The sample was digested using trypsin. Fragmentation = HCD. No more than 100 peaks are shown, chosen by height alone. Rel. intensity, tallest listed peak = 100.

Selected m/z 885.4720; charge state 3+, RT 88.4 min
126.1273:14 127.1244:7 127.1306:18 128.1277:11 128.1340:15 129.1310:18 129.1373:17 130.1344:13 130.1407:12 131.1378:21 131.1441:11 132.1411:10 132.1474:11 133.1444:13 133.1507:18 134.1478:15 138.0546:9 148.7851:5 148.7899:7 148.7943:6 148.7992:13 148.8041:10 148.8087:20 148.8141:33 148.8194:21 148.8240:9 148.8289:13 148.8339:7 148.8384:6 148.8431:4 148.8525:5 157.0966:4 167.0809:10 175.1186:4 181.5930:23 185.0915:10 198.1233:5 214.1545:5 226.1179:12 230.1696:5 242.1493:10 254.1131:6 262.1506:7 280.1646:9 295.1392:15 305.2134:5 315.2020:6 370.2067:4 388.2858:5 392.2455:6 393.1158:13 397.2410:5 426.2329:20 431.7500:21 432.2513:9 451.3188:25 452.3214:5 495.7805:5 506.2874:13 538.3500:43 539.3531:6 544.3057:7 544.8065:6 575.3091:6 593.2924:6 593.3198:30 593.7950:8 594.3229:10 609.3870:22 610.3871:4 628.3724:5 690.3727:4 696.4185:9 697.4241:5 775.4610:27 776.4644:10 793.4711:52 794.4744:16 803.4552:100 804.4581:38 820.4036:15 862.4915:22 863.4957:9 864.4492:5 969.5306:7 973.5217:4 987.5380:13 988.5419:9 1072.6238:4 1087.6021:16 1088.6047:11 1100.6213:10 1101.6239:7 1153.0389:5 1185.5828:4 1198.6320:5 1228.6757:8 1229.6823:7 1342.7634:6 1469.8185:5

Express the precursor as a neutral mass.
2653.394 Da, from (m/z − 1.00728) × 3.

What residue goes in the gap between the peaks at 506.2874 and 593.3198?
For a gap of 87.0324, the match is serine (S), with residue mass 87.0320.

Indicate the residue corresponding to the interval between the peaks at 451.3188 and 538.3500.
Observed 87.0312, residue mass 87.0320, matched to serine (S).

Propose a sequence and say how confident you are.
(tmtpro)-SNSPLPSIQLQPQS(ph)PSASK(tmtpro) (prob. 0.99)

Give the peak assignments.
126.1273 -> reporter ion, 127.1244 -> reporter ion, 127.1306 -> reporter ion, 128.1277 -> reporter ion, 128.1340 -> reporter ion, 129.1310 -> reporter ion, 129.1373 -> reporter ion, 130.1344 -> reporter ion, 130.1407 -> reporter ion, 131.1378 -> reporter ion, 131.1441 -> reporter ion, 132.1411 -> reporter ion, 132.1474 -> reporter ion, 133.1444 -> reporter ion, 133.1507 -> reporter ion, 134.1478 -> reporter ion, 157.0966 -> int. SP-CO, 167.0809 -> int. SP-H2O, 185.0915 -> int. SP, 198.1233 -> int. QP-CO, 214.1545 -> int. IQ-CO, 226.1179 -> int. QP, 242.1493 -> int. IQ, 305.2134 -> intact tag, 370.2067 -> int. QLQ, 392.2455 -> b1, 393.1158 -> int. PQS(ph), 397.2410 -> y5^2+, 426.2329 -> int. PSIQ, 431.7500 -> y6-H3PO4^2+, 432.2513 -> y6-H3PO4^2+ 13C, 451.3188 -> y1, 452.3214 -> y1 13C, 495.7805 -> y7-H3PO4^2+, 506.2874 -> b2, 538.3500 -> y2, 539.3531 -> y2 13C, 544.3057 -> y8-H3PO4^2+, 544.8065 -> y8-H3PO4^2+ 13C, 575.3091 -> b3-H2O, 593.2924 -> y8^2+, 593.3198 -> b3, 593.7950 -> y8^2+ 13C, 594.3229 -> b3 13C, 609.3870 -> y3, 610.3871 -> y3 13C, 690.3727 -> b4, 696.4185 -> y4, 697.4241 -> y4 13C, 775.4610 -> y5-H2O, 776.4644 -> y5-H2O 13C, 793.4711 -> y5, 794.4744 -> y5 13C, 803.4552 -> b5, 804.4581 -> b5 13C, 862.4915 -> y6-H3PO4, 863.4957 -> y6-H3PO4 13C, 969.5306 -> b7-H2O, 987.5380 -> b7, 988.5419 -> b7 13C, 1072.6238 -> a8, 1087.6021 -> y8-H3PO4, 1088.6047 -> y8-H3PO4 13C, 1100.6213 -> b8, 1101.6239 -> b8 13C, 1185.5828 -> y8, 1228.6757 -> b9, 1229.6823 -> b9 13C, 1469.8185 -> b11